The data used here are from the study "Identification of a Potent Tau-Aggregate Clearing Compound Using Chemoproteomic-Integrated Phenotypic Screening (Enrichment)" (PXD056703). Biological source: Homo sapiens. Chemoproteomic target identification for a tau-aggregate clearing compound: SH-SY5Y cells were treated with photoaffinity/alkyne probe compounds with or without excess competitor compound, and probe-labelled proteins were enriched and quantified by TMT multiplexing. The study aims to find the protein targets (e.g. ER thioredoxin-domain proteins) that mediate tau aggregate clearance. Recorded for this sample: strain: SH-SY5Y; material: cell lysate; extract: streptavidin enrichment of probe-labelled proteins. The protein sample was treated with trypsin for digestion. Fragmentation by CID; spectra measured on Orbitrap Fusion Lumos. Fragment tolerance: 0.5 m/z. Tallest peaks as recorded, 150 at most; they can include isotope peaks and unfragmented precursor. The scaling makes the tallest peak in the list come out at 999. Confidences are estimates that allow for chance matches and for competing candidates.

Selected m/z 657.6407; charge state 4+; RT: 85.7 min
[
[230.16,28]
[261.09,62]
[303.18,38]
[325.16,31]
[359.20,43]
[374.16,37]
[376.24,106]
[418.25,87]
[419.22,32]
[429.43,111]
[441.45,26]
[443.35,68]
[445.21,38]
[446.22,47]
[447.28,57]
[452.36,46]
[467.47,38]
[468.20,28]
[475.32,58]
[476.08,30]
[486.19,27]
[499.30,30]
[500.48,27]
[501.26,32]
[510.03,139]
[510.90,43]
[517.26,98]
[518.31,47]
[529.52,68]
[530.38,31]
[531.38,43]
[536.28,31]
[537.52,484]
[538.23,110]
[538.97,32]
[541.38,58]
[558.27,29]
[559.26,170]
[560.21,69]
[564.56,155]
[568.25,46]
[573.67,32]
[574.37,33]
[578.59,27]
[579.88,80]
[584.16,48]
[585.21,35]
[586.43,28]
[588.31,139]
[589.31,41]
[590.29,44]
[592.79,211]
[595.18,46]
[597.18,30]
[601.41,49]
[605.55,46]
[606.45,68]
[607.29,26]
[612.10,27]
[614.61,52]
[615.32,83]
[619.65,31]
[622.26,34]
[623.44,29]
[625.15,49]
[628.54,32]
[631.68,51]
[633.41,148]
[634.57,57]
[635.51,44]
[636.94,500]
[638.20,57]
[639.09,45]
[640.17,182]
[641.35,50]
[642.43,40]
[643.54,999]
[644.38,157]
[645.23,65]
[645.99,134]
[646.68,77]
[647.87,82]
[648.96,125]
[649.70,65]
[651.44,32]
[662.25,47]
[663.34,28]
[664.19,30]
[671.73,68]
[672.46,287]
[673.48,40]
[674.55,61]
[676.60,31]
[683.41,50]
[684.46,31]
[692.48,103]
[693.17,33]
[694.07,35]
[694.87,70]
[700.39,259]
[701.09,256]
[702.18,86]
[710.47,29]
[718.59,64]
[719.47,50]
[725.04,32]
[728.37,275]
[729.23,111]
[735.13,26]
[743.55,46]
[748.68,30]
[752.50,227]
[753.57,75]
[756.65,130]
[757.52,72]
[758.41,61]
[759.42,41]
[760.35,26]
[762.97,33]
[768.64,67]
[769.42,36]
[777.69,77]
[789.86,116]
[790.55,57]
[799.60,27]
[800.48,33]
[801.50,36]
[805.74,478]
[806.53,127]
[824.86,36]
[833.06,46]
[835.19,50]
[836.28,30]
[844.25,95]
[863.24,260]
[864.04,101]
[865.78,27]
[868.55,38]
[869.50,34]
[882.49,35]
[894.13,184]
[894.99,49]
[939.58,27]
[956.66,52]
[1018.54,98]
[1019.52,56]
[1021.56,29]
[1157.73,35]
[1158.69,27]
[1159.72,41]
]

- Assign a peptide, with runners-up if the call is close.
  MEIATK[TMT6plex]DPLNPIK[TMT6plex]QDVK[TMT6plex] [99%]

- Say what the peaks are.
  y7++	643.54
y10+++	537.52
y10++	805.74
y11++	863.24
y8++ or y4-H2O	700.39
y14+++	752.50
b7++	510.03
y1	376.24
b7	1018.54
b9++	615.32
b2	261.09
y2	475.32
b7 isotope	1019.52
y3	590.29
b4	445.21
b3	374.16